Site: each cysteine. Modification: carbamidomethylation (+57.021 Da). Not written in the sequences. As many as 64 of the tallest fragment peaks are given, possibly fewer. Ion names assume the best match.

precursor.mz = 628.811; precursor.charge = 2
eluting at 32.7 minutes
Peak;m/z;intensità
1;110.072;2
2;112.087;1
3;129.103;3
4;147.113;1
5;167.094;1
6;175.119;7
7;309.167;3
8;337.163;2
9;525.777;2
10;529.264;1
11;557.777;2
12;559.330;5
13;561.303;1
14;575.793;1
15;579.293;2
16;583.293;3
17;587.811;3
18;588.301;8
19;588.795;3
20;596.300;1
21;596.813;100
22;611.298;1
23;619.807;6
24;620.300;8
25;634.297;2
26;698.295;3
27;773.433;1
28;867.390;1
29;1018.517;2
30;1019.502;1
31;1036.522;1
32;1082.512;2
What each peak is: 110.07 H immonium; 112.09 R-NH3 immonium; 175.12 y1; 309.17 a4; 337.16 b4; 525.78 y9-CH4SO 2+; 529.26 y8 2+; 557.78 y9 2+; 559.33 y4; 596.81 p-CH4SO 2+; 619.81 p-H2O 2+; 620.30 p-NH3 2+; 634.30 b7-CH4SO; 698.30 b7; 773.43 y6; 1082.51 b10
Candidate peptides:
#1 AAGHM(+15.99)VDEVRR: firm, 99%
Modifications: oxidation on M5 | Formula: C50H85N19O17S | Calculated mass: 1255.6092 Da | Stretches of unproven order: V6-D7, E8-R10

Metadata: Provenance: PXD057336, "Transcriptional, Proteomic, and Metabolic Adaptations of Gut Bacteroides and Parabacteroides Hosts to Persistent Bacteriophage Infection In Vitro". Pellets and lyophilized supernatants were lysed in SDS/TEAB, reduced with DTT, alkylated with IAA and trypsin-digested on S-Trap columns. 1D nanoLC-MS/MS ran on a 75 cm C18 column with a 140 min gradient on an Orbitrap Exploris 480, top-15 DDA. The proteins were cleaved with trypsin. Run on Orbitrap Exploris 480, fragmented with HCD.